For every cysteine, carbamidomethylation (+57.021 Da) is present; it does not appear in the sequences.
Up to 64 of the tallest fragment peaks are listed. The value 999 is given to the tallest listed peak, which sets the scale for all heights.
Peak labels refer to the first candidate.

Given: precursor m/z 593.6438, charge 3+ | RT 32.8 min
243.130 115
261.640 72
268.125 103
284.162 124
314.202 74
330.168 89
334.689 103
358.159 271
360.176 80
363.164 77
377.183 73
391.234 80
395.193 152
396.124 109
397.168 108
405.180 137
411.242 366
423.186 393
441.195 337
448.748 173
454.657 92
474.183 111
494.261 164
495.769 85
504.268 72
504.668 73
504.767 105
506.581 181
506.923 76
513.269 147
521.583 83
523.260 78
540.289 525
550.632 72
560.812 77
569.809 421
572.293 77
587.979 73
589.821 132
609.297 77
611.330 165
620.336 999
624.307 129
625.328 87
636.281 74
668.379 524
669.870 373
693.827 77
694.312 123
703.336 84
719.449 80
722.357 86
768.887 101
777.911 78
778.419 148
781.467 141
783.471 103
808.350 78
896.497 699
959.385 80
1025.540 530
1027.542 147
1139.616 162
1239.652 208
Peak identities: 411.242 y3 +HVR; 540.289 y4 +E; 668.379 y5 +K; 334.689 y5(2+); 781.467 y6 +I; 391.234 y6(2+); 896.497 y7 +D; 448.748 y7(2+); 1025.540 y8 +E; 513.269 y8(2+); 569.809 y9(2+) +L; 669.870 y11(2+) +VT; 777.911 y13(2+) +DT; 441.195 b4; 1239.652 b11; 620.336 b11(2+); 523.260 y4-17; 261.640 y4-18(2+); 504.268 y8-18(2+); 504.767 y8-17(2+); 560.812 y9-18(2+); 768.887 y13-18(2+); 423.186 b4-18; 611.330 b11-18(2+); 587.979 precursor-17(3+); 358.159 int LED
Suggested sequence: (pyro)-ELDTVTLEDIKEHVR
Estimated probability: 65%
Observed mass: 1777.910 Da

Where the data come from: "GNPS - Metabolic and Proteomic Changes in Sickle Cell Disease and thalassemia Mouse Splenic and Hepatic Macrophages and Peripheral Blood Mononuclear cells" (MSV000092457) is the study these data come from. The sample derives from Mus musculus. The sample: material: spleen macrophages; health: beta-thalassemia; genotype: Hbbth3/+ (heterozygous beta1/beta2 globin deletion). Proteins were digested with trypsin. Spectra were acquired on timsTOF Pro 2.